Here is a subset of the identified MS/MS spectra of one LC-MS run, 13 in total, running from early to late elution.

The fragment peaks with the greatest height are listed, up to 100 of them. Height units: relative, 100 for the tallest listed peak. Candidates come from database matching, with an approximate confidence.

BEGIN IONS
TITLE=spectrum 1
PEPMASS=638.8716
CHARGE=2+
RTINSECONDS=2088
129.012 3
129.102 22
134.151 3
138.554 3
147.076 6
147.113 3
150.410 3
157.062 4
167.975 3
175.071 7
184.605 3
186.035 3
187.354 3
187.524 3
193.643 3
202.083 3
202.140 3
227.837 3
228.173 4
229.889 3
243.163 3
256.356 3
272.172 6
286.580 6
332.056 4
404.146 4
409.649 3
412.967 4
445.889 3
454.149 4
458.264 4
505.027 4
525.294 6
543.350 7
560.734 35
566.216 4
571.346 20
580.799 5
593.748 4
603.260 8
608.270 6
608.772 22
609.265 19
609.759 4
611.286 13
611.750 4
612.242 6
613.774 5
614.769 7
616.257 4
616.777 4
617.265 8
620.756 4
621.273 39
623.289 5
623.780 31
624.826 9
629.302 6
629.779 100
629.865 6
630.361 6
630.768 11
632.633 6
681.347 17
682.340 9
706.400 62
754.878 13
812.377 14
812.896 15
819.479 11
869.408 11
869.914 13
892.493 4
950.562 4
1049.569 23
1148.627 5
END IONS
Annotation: 272.172 = y2 +PR | 706.400 = y6 | 819.479 = y7 +I | 1049.569 = y9 +TE | 525.294 = y9 2+ | 1148.627 = y10 +V | 228.173 = b2 +KV | 458.264 = b4 +TE | 571.346 = b5 +I | 543.350 = a5 | 629.865 = parent-H2O 2+ | 630.361 = parent-NH3 2+
Peptide: KVTEIPTVHPR, probability 0.98
Chemical formula: C57H97N17O16; Explained intensity: 21%; Backbone bonds with an ion: 5 of 10; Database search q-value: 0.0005

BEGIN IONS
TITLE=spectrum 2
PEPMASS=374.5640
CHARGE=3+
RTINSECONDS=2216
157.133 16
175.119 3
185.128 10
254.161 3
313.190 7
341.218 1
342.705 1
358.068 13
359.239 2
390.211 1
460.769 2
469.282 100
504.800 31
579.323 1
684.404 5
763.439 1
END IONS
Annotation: 175.119 = y1 +R | 359.239 = y3 +AI | 684.404 = y6 +PVE | 342.705 = y6 2+ | 469.282 = y8 2+ +PR | 313.190 = y8 3+ | 504.800 = y9 2+ +A | 185.128 = b2 +IA | 763.439 = b7 | 460.769 = y8-NH3 2+ | 157.133 = a2 | 254.161 = int PR | 579.323 = int PRPVE
Peptide: IAPRPVEAIR, probability 0.85
Chemical formula: C50H88N16O13; Explained intensity: 93%; Backbone bonds with an ion: 5 of 9

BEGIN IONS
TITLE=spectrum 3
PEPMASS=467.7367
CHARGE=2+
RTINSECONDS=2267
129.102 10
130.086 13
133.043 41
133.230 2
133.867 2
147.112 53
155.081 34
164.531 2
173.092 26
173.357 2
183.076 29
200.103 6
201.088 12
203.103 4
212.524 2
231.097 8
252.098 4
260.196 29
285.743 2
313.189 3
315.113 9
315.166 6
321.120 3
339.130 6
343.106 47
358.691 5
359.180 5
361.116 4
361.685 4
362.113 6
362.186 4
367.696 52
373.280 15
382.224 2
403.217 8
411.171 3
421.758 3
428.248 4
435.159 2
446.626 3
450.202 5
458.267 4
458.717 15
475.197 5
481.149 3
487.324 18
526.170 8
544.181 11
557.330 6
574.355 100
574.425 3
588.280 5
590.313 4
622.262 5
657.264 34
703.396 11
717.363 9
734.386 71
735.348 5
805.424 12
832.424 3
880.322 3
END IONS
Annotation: 147.112 = y1 +K | 260.196 = y2 +L | 373.280 = y3 +L | 487.324 = y4 +N | 574.355 = y5 +S | 734.386 = y6 +C(cam) | 367.696 = y6 2+ | 805.424 = y7 +A | 403.217 = y7 2+ | 201.088 = b2 +EA | 361.116 = b3 +C(cam) | 129.102 = y1-H2O | 130.086 = y1-NH3 | 557.330 = y5-NH3 | 717.363 = y6-NH3 | 358.691 = y6-H2O 2+ | 359.180 = y6-NH3 2+ | 183.076 = b2-H2O | 343.106 = b3-H2O | 544.181 = b5-H2O | 657.264 = b6-H2O | 173.092 = a2 | 315.166 = int SNL | 362.113 = int C(cam)SN | 428.248 = int SNLL | 475.197 = int C(cam)SNL | 133.043 = imm. C(cam)
Peptide: EAC(cam)SNLLK, probability 0.99
Chemical formula: C38H67N11O14S; Explained intensity: 78%; Backbone bonds with an ion: 7 of 7; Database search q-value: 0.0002

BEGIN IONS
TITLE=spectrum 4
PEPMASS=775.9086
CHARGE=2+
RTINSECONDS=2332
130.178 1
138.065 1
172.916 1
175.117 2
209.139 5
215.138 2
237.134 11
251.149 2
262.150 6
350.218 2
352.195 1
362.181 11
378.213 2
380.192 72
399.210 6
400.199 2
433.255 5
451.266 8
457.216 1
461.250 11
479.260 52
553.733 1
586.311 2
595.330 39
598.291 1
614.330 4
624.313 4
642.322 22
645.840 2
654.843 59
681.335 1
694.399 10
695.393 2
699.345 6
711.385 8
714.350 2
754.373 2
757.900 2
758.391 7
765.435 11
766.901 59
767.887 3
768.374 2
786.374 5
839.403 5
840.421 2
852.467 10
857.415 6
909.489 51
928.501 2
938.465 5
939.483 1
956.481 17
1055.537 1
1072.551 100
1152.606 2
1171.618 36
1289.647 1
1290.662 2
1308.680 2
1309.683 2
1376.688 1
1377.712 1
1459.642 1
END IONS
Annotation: 175.117 = y1 +R | 262.150 = y2 +S | 399.210 = y3 +H | 595.330 = y5 +PV | 694.399 = y6 +V | 765.435 = y7 +A | 852.467 = y8 +S | 909.489 = y9 +G | 1072.551 = y10 +Y | 1171.618 = y11 +V | 586.311 = y11 2+ | 1308.680 = y12 +H | 654.843 = y12 2+ | 711.385 = y13 2+ +L | 380.192 = b3 +ELH | 479.260 = b4 +V | 642.322 = b5 +Y | 699.345 = b6 +G | 786.374 = b7 +S | 857.415 = b8 +A | 956.481 = b9 +V | 1152.606 = b11 +PV | 1376.688 = b13 +HS | 1290.662 = y12-H2O | 645.840 = y12-H2O 2+ | 362.181 = b3-H2O | 461.250 = b4-H2O | 624.313 = b5-H2O | 681.335 = b6-H2O | 839.403 = b8-H2O | 938.465 = b9-H2O | 215.138 = a2 | 352.195 = a3 | 451.266 = a4 | 614.330 = a5 | 766.901 = parent-H2O 2+ | 209.139 = int HV-CO | 237.134 = int HV | 251.149 = int LH | 350.218 = int LHV | 400.199 = int HVY | 433.255 = int VPVH | 457.216 = int HVYG | 1309.683 = y12 iso1
Peptide: ELHVYGSAVPVHSR, probability 0.99
Chemical formula: C69H107N21O20; Explained intensity: 95%; Backbone bonds with an ion: 12 of 13; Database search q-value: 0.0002

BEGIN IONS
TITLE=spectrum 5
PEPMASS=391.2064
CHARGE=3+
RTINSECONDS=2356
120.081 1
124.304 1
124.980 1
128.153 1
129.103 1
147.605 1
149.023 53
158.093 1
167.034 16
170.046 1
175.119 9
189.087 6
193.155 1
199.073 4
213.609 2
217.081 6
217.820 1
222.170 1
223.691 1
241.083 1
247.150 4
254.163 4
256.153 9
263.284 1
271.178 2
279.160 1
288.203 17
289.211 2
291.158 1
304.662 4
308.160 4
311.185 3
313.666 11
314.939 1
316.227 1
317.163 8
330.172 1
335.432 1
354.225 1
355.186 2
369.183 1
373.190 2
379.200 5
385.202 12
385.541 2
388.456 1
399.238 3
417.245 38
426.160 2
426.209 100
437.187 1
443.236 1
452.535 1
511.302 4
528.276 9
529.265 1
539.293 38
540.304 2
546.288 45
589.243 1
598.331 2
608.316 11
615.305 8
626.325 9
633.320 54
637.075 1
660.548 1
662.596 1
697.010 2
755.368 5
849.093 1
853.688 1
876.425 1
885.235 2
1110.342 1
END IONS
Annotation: 175.119 = y1 +R | 288.203 = y2 +L | 417.245 = y3 +E | 546.288 = y4 +E | 633.320 = y5 +S | 317.163 = y5 2+ | 254.163 = b2 +RP | 311.185 = b3 +G | 426.209 = b4 +D | 213.609 = b4 2+ | 539.293 = b5 +I | 626.325 = b6 +S | 313.666 = b6 2+ | 755.368 = b7 +E | 158.093 = y1-NH3 | 271.178 = y2-NH3 | 399.238 = y3-H2O | 528.276 = y4-H2O | 529.265 = y4-NH3 | 615.305 = y5-H2O | 308.160 = y5-H2O 2+ | 608.316 = b6-H2O | 304.662 = b6-H2O 2+ | 369.183 = b7-H2O 2+ | 511.302 = a5 | 598.331 = a6 | 385.202 = parent-H2O 3+ | 189.087 = int SE-CO | 199.073 = int SE-H2O | 217.081 = int SE
Peptide: RPGDISEELR, probability 0.99
Chemical formula: C48H82N16O18; Explained intensity: 75%; Backbone bonds with an ion: 8 of 9; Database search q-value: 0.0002

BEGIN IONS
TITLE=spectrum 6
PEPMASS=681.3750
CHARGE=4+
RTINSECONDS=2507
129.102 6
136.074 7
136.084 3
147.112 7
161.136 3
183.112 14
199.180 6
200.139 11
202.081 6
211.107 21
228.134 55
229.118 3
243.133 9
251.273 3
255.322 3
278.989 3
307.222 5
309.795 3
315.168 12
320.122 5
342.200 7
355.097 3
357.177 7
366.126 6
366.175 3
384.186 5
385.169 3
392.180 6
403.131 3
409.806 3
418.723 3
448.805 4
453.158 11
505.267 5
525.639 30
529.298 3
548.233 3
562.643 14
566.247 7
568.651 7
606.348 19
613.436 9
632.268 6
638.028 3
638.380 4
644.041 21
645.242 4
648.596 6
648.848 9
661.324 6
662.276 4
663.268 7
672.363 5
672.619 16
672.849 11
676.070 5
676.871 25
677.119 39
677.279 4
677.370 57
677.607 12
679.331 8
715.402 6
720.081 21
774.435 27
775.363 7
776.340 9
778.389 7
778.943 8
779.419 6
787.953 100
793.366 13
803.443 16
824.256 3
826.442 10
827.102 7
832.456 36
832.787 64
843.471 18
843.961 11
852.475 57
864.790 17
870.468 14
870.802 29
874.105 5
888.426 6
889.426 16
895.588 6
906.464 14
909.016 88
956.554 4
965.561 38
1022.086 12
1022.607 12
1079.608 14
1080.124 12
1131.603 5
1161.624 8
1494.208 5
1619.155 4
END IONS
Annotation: 147.112 = y1 +K | 613.436 = y5 | 307.222 = y5 2+ | 787.953 = y14 2+ | 525.639 = y14 3+ | 852.475 = y15 2+ +E | 568.651 = y15 3+ | 909.016 = y16 2+ +I | 606.348 = y16 3+ | 965.561 = y17 2+ +L | 644.041 = y17 3+ | 1022.086 = y18 2+ +L | 1079.608 = y19 2+ +D | 720.081 = y19 3+ | 774.435 = y20 3+ +Y | 803.443 = y21 3+ +S | 832.456 = y22 3+ +S | 870.468 = y23 3+ +N | 228.134 = b2 +LN | 315.168 = b3 +S | 793.366 = b7 | 906.464 = b8 +L | 129.102 = y1-H2O | 778.943 = y14-H2O 2+ | 843.471 = y15-H2O 2+ | 843.961 = y15-NH3 2+ | 956.554 = y17-H2O 2+ | 211.107 = b2-NH3 | 384.186 = b4-H2O | 385.169 = b4-NH3 | 548.233 = b5-NH3 | 662.276 = b6-H2O | 663.268 = b6-NH3 | 775.363 = b7-H2O | 776.340 = b7-NH3 | 889.426 = b8-NH3 | 200.139 = a2 | 676.871 = parent-H2O 4+ | 677.119 = parent-NH3 4+ | 202.081 = int NS | 229.118 = int DL | 243.133 = int IE | 342.200 = int DLL | 366.126 = int SYD | 392.180 = int YDL | 453.158 = int SSYD | 505.267 = int YDLL | 136.074 = imm. Y | 677.370 = parent-NH3 4+ iso1 | 832.787 = y22 3+ iso1 | 870.802 = y23 3+ iso1
Peptide: LNSSYDLLIEPQSHETPGKPLKKK, probability 0.99
Chemical formula: C122H200N32O38; Explained intensity: 77%; Backbone bonds with an ion: 12 of 23; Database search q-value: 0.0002

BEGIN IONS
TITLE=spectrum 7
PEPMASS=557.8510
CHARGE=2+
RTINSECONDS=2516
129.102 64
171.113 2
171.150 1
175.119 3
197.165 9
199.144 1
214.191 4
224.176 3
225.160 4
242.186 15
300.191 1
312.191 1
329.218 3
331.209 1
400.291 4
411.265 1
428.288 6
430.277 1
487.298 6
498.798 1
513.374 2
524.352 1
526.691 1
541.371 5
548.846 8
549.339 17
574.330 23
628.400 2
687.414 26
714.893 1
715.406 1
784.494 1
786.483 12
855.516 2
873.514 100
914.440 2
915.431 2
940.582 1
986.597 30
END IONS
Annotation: 175.119 = y1 +R | 331.209 = y3 +GV | 430.277 = y4 +V | 487.298 = y5 +G | 574.330 = y6 +S | 687.414 = y7 +I | 786.483 = y8 +V | 873.514 = y9 +S | 986.597 = y10 +I | 242.186 = b2 +KI | 329.218 = b3 +S | 428.288 = b4 +V | 541.371 = b5 +I | 628.400 = b6 +S | 784.494 = b8 +GV | 940.582 = b10 +GV | 224.176 = b2-H2O | 225.160 = b2-NH3 | 312.191 = b3-NH3 | 214.191 = a2 | 400.291 = a4 | 513.374 = a5 | 548.846 = parent-H2O 2+ | 549.339 = parent-NH3 2+ | 300.191 = int ISV
Peptide: KISVISGVGVR, probability 0.99
Chemical formula: C49H91N15O14; Explained intensity: 76%; Backbone bonds with an ion: 9 of 10; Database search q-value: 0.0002

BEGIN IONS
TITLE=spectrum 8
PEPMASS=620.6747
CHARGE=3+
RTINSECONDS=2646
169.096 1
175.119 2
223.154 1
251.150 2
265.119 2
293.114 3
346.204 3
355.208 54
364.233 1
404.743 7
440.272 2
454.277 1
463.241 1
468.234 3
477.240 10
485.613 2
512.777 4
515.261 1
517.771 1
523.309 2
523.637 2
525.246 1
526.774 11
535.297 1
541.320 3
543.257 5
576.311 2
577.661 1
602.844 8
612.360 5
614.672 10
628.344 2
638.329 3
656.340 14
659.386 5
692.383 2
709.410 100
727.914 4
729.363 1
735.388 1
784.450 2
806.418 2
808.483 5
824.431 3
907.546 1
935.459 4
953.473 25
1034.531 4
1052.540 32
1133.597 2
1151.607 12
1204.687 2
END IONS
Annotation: 175.119 = y1 +R | 440.272 = y3 +HK | 541.320 = y4 +T | 612.360 = y5 +A | 709.410 = y6 +P | 355.208 = y6 2+ | 808.483 = y7 +V | 404.743 = y7 2+ | 907.546 = y8 +V | 454.277 = y8 2+ | 1204.687 = y11 +PAE | 602.844 = y11 2+ | 659.386 = y12 2+ +L | 727.914 = y13 2+ +H | 485.613 = y13 3+ | 784.450 = y14 2+ +L | 577.661 = y15 3+ +Y | 293.114 = b2 +EY | 543.257 = b4 +LH | 656.340 = b5 +L | 824.431 = b7 +PA | 953.473 = b8 +E | 477.240 = b8 2+ | 1052.540 = b9 +V | 526.774 = b9 2+ | 1151.607 = b10 +V | 576.311 = b10 2+ | 523.309 = y4-H2O | 692.383 = y6-NH3 | 346.204 = y6-H2O 2+ | 525.246 = b4-H2O | 638.329 = b5-H2O | 735.388 = b6-H2O | 806.418 = b7-H2O | 935.459 = b8-H2O | 468.234 = b8-H2O 2+ | 1034.531 = b9-H2O | 517.771 = b9-H2O 2+ | 1133.597 = b10-H2O | 265.119 = a2 | 515.261 = a4 | 628.344 = a5 | 614.672 = parent-H2O 3+ | 169.096 = int PA | 223.154 = int LH-CO | 251.150 = int LH | 364.233 = int LHL | 535.297 = int PATHK
Peptide: EYLHLPAEVVPATHKR, probability 0.99
Chemical formula: C85H134N24O23; Explained intensity: 98%; Backbone bonds with an ion: 13 of 15; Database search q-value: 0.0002

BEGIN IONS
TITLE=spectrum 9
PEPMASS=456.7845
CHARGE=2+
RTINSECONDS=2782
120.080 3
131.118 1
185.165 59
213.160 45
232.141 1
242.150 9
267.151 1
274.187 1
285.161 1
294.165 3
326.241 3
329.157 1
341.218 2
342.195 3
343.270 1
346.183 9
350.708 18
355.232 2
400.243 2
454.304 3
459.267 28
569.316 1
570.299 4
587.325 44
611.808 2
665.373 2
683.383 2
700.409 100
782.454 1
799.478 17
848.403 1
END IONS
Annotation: 232.141 = y2 +GR | 346.183 = y3 +N | 459.267 = y4 +L | 587.325 = y5 +Q | 294.165 = y5 2+ | 700.409 = y6 +I | 350.708 = y6 2+ | 799.478 = y7 +V | 400.243 = y7 2+ | 213.160 = b2 +IV | 326.241 = b3 +I | 454.304 = b4 +Q | 329.157 = y3-NH3 | 570.299 = y5-NH3 | 683.383 = y6-NH3 | 342.195 = y6-NH3 2+ | 782.454 = y7-NH3 | 185.165 = a2 | 242.150 = int IQ | 341.218 = int VIQ | 355.232 = int IQL
Peptide: IVIQLNGR, probability 0.99
Chemical formula: C40H73N13O11; Explained intensity: 96%; Backbone bonds with an ion: 6 of 7; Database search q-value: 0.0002

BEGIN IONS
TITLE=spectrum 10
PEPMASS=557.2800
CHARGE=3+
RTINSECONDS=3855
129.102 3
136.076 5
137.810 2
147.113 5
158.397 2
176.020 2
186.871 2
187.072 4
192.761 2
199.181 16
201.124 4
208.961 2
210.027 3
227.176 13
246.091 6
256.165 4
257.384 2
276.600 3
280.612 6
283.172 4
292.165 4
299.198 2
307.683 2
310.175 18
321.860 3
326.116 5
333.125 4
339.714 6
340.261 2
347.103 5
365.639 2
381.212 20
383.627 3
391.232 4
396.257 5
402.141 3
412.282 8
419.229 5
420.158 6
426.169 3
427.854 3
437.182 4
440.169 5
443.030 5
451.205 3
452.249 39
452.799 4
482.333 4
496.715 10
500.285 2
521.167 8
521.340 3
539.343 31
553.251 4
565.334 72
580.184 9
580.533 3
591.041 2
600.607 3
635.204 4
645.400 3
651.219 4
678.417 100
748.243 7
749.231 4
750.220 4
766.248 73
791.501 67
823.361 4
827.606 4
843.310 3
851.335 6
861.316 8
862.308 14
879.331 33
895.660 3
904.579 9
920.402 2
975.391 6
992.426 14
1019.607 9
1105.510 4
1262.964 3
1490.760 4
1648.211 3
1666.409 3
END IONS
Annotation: 147.113 = y1 +K | 310.175 = y2 +Y | 381.212 = y3 +A | 452.249 = y4 +A | 565.334 = y5 +L | 283.172 = y5 2+ | 678.417 = y6 +L | 339.714 = y6 2+ | 791.501 = y7 +L | 396.257 = y7 2+ | 904.579 = y8 +I | 452.799 = y8 2+ | 1019.607 = y9 +D | 246.091 = b2 +MN | 333.125 = b3 +S | 420.158 = b4 +S | 580.184 = b5 +C(cam) | 651.219 = b6 +A | 766.248 = b7 +D | 879.331 = b8 +I | 992.426 = b9 +L | 1105.510 = b10 +L | 129.102 = y1-H2O | 292.165 = y2-H2O | 402.141 = b4-H2O | 748.243 = b7-H2O | 749.231 = b7-NH3 | 861.316 = b8-H2O | 862.308 = b8-NH3 | 975.391 = b9-NH3 | 851.335 = a8 | 187.072 = int AD | 199.181 = int IL-CO | 227.176 = int IL | 256.165 = int LAA | 340.261 = int ILL | 347.103 = int C(cam)AD | 419.229 = int LAAY | 136.076 = imm. Y
Peptide: MNSSC(cam)ADILLLAAYK, probability 0.99
Chemical formula: C72H120N18O23S2; Explained intensity: 76%; Backbone bonds with an ion: 13 of 14; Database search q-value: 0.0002

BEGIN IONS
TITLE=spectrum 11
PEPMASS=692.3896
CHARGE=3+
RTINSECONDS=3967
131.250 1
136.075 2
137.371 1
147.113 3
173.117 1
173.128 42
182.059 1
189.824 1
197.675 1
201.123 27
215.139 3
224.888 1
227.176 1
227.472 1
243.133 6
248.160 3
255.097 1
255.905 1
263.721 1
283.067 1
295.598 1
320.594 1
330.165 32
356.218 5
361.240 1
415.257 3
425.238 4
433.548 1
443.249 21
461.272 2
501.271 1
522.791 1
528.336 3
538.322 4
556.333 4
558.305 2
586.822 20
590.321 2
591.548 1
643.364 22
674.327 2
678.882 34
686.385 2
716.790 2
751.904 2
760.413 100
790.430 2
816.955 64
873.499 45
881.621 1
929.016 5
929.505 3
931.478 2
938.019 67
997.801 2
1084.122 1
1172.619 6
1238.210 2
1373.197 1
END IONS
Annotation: 147.113 = y1 +K | 248.160 = y2 +T | 361.240 = y3 +L | 522.791 = y9 2+ | 558.305 = y10 2+ +A | 586.822 = y11 2+ +G | 643.364 = y12 2+ +L | 678.882 = y13 2+ +A | 760.413 = y14 2+ +Y | 816.955 = y15 2+ +L | 873.499 = y16 2+ +L | 938.019 = y17 2+ +E | 201.123 = b2 +SL | 330.165 = b3 +E | 443.249 = b4 +L | 556.333 = b5 +L | 790.430 = b7 +YA | 751.904 = y14-NH3 2+ | 929.016 = y17-H2O 2+ | 929.505 = y17-NH3 2+ | 425.238 = b4-H2O | 538.322 = b5-H2O | 173.128 = a2 | 415.257 = a4 | 528.336 = a5 | 686.385 = parent-H2O 3+ | 215.139 = int LT | 227.176 = int LL | 243.133 = int LE | 356.218 = int LEL | 461.272 = int LLYA | 136.075 = imm. Y
Peptide: SLELLYALGALNNRGELTK, probability 0.99
Chemical formula: C92H155N25O29; Explained intensity: 93%; Backbone bonds with an ion: 12 of 18; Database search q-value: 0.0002

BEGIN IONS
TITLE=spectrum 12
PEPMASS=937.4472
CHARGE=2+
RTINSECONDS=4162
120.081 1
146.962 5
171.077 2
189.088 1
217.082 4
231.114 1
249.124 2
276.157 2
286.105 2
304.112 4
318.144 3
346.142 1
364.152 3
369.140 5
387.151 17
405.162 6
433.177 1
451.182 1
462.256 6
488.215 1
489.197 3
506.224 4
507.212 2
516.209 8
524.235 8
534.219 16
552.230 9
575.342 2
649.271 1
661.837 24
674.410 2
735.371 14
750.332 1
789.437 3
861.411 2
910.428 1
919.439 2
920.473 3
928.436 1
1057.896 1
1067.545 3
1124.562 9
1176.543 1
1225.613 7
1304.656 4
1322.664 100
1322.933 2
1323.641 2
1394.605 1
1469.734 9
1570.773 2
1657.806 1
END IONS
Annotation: 276.157 = y2 +EK | 462.256 = y4 +SV | 575.342 = y5 +I | 674.410 = y6 +V | 789.437 = y7 +D | 920.473 = y8 +M | 1067.545 = y9 +F | 1124.562 = y10 +G | 1225.613 = y11 +T | 1322.664 = y12 +P | 661.837 = y12 2+ | 1469.734 = y13 +F | 735.371 = y13 2+ | 1570.773 = y14 +T | 1657.806 = y15 +S | 217.082 = b2 +TD | 304.112 = b3 +S | 405.162 = b4 +T | 552.230 = b5 +F | 750.332 = b7 +PT | 1304.656 = y12-H2O | 286.105 = b3-H2O | 387.151 = b4-H2O | 534.219 = b5-H2O | 189.088 = a2 | 524.235 = a5 | 928.436 = parent-H2O 2+ | 231.114 = int TF-H2O | 249.124 = int TF | 346.142 = int MDV | 451.182 = int DSTF | 120.081 = imm. F
Peptide: TDSTFPTGFMDVISVEK, probability 0.99
Chemical formula: C83H128N18O29S; Explained intensity: 84%; Backbone bonds with an ion: 13 of 16; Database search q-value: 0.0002

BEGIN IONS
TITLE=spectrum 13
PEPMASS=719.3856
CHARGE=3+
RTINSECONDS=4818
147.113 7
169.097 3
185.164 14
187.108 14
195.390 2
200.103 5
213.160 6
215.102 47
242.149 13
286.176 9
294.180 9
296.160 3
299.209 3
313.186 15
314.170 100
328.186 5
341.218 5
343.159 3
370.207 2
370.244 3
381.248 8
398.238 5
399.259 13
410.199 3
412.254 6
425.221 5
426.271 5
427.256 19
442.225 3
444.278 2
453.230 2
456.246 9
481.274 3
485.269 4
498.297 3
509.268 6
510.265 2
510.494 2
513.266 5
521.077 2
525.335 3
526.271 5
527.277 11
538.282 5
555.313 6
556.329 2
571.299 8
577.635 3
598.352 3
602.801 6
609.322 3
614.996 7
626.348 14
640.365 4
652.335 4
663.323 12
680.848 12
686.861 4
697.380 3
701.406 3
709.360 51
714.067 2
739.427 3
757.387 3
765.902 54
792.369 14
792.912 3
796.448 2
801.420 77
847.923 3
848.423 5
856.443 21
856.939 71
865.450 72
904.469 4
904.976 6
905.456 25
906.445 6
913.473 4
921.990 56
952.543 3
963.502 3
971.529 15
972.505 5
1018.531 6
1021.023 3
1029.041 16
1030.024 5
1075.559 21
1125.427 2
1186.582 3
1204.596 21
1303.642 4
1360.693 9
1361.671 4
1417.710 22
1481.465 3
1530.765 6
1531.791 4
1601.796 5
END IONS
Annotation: 147.113 = y1 +K | 294.180 = y2 +F | 425.221 = y3 +M | 526.271 = y4 +T | 663.323 = y5 +H | 792.369 = y6 +E | 905.456 = y7 +L | 453.230 = y7 2+ | 1018.531 = y8 +I | 1075.559 = y9 +G | 538.282 = y9 2+ | 1204.596 = y10 +E | 602.801 = y10 2+ | 652.335 = y11 2+ +V | 1360.693 = y12 +G | 680.848 = y12 2+ | 1417.710 = y13 +G | 709.360 = y13 2+ | 765.902 = y14 2+ +L | 801.420 = y15 2+ +A | 865.450 = y16 2+ +Q | 921.990 = y17 2+ +I | 614.996 = y17 3+ | 971.529 = y18 2+ +V | 1029.041 = y19 2+ +D | 215.102 = b2 +VD | 314.170 = b3 +V | 427.256 = b4 +I | 555.313 = b5 +Q | 626.348 = b6 +A | 739.427 = b7 +L | 796.448 = b8 +G | 952.543 = b10 +GV | 1186.582 = y10-H2O | 757.387 = y14-NH3 2+ | 792.912 = y15-NH3 2+ | 856.443 = y16-H2O 2+ | 856.939 = y16-NH3 2+ | 913.473 = y17-NH3 2+ | 296.160 = b3-H2O | 609.322 = b6-NH3 | 187.108 = a2 | 286.176 = a3 | 399.259 = a4 | 598.352 = a6 | 185.164 = int VI-CO | 200.103 = int QA | 213.160 = int VI | 242.149 = int IQ | 313.186 = int IQA | 328.186 = int DVI | 341.218 = int VIQ | 343.159 = int GGVE | 370.207 = int QALG | 412.254 = int VIQA | 426.271 = int IQAL | 456.246 = int DVIQ
Peptide: VDVIQALGGVEGILEHTMFK, probability 0.99
Chemical formula: C97H158N24O29S; Explained intensity: 85%; Backbone bonds with an ion: 19 of 19; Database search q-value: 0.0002

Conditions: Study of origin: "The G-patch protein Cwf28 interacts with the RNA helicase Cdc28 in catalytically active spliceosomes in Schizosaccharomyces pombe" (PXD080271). Source organism: Schizosaccharomyces pombe. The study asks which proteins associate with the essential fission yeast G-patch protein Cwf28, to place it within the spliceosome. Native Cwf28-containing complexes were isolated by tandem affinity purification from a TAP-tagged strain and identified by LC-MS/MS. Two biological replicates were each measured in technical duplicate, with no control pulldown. Conditions of this sample: strain: h- cwf28-TAP::KanMX4; genotype: Cwf28 C-terminally TAP-tagged; material: tandem affinity purification eluate from cells; treatment: bait: Cwf28-TAP; medium: YE + 5S, 32 °C; extract: tandem affinity purification, tryptic digest. The digest was prepared with trypsin. Recorded with HCD fragmentation (instrument: LTQ Orbitrap Elite).